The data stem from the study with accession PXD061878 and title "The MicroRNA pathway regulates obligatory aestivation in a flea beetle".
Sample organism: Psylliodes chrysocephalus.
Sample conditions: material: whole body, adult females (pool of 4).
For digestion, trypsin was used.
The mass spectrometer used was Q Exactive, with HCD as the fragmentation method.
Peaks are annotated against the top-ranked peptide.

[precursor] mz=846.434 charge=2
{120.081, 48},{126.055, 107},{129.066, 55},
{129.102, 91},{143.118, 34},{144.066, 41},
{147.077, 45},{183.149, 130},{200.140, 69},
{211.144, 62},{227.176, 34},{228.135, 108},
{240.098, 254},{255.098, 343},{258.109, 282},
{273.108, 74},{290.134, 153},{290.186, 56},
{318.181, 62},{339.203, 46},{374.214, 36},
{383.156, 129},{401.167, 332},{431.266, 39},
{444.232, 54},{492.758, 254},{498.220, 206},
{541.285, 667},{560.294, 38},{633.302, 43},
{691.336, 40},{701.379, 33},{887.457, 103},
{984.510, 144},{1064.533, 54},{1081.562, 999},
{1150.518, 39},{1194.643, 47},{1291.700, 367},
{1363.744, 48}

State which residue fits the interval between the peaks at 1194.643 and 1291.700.
A residue mass of 97.053, that of proline (P), matches the observed gap of 97.057.

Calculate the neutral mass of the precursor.
In daltons, 1690.853, from (m/z − 1.00728) × 2.

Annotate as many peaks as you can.
1081.562: y9 | 541.285: y9^2 | 1291.700: y11 | 255.098: b2-18 | 401.167: b3 | 258.109: EQ internal | 492.758: y8^2 | 240.098: EQ-18 internal | 498.220: b4 | 984.510: y8 | 183.149: PL-28 internal | 383.156: b3-18 | 887.457: y7 | 273.108: b2 | 211.144: PL internal | 444.232: y7^2 | 1064.533: y9-17 | 1194.643: y10 | 339.203: QPL internal | 144.066: b1 | 691.336: y5 | 560.294: y4 | 374.214: y3

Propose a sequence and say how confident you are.
1. (ac)-TEQPLPPPVMWAQR, high, 99%

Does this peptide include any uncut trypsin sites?
Zero.

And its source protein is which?
CS domain-containing protein (PSYICH_LOCUS5678, A0A9P0CSV0), residues 2 to 15.